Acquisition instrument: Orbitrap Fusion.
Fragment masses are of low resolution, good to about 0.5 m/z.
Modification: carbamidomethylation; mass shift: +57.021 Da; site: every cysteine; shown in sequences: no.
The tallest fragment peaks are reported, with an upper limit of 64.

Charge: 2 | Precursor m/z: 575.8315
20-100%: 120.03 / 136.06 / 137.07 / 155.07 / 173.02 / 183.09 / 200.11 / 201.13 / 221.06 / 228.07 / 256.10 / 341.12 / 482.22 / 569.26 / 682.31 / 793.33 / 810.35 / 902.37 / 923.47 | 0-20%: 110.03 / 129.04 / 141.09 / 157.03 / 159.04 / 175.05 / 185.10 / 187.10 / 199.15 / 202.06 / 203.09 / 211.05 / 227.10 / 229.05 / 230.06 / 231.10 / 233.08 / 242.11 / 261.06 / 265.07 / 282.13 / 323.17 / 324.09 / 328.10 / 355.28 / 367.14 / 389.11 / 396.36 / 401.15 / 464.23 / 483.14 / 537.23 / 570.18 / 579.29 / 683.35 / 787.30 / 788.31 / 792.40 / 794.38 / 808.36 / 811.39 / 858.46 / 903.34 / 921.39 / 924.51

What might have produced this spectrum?
NLLQLSPETK[Label:13C(6)15N(2)]
How sure: very high
Other candidates: none found

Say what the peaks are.
200.11 is a2; 482.22 is y4; 228.07 is b2; 569.26 is y5; 256.10 is y2; 155.07 is y1; 923.47 is y8; 341.12 is b3; 682.31 is y6; 793.33 is y7-17; 810.35 is y7; 924.51 is y8 M+1; 483.14 is y4 M+1; 792.40 is y7-18; 794.38 is y7-17 M+1; 464.23 is y4-18; 683.35 is y6 M+1; 367.14 is y3-18; 570.18 is y5 M+1; 811.39 is y7 M+1; 324.09 is b3-17; 211.05 is b2-17; 323.17 is b3-18

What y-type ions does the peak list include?
y1, y2, y4, y5, y6, y7 and y8.